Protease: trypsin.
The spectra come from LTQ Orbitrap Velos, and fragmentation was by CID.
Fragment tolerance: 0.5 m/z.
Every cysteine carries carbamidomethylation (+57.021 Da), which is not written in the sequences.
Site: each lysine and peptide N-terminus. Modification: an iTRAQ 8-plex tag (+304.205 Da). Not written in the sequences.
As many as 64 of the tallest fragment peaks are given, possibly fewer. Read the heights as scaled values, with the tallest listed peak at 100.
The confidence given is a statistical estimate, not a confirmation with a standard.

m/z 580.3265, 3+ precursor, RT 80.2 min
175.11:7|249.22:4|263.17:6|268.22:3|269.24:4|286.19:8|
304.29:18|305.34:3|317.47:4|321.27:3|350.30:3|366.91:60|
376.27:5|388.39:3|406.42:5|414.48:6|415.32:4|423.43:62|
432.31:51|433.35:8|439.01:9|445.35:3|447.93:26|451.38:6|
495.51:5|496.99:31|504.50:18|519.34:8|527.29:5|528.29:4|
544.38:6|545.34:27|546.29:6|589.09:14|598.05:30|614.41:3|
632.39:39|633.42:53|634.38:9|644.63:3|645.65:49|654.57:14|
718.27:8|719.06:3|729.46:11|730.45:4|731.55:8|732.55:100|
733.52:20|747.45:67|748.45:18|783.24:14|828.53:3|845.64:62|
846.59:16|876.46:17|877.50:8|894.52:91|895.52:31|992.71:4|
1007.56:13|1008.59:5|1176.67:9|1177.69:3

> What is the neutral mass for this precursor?
Mass (neutral) 1737.958 Da, computed as (m/z − 1.00728) × 3.

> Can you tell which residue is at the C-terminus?
R, that is, arginine.

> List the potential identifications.
TLNVLFDSLQER
Certainty: high

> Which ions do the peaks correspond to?
y1 at 175.11 | y2 at 304.29 | y3 at 432.31 | y4 at 545.34 | y5 at 632.39 | y6 at 747.45 | y7 at 894.52 | y7 2+ at 447.93 | y8 at 1007.56 | y8 2+ at 504.50 | b1 at 406.42 | b2 at 519.34 | b3 at 633.42 | b4 at 732.55 | b4 2+ at 366.91 | b5 at 845.64 | b5 2+ at 423.43 | b6 at 992.71 | b6 2+ at 496.99 | b8 2+ at 598.05 | b9 2+ at 654.57 | b11 2+ at 783.24 | y2-H2O at 286.19 | y4-H2O at 527.29 | y5-H2O at 614.41 | y6-H2O at 729.46 | y7-H2O at 876.46 | y7-H2O 2+ at 439.01 | b5-NH3 at 828.53 | b8-H2O at 1176.67 | b8-H2O 2+ at 589.09 | b9-H2O 2+ at 645.65 | y3 iso1 at 433.35 | y4 iso1 at 546.29 | b3 iso1 at 634.38 | b4 iso1 at 733.52 | y6 iso1 at 748.45 | b5 iso1 at 846.59 | y7-H2O iso1 at 877.50 | y7 iso1 at 895.52 | y8 iso1 at 1008.59

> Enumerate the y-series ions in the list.
y1, y2, y3, y4, y5, y6, y7 and y8.

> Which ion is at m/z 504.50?
m/z: 504.50 | Ion: y8 2+ | Description: the last 8 residues (LFDSLQER), charge 2+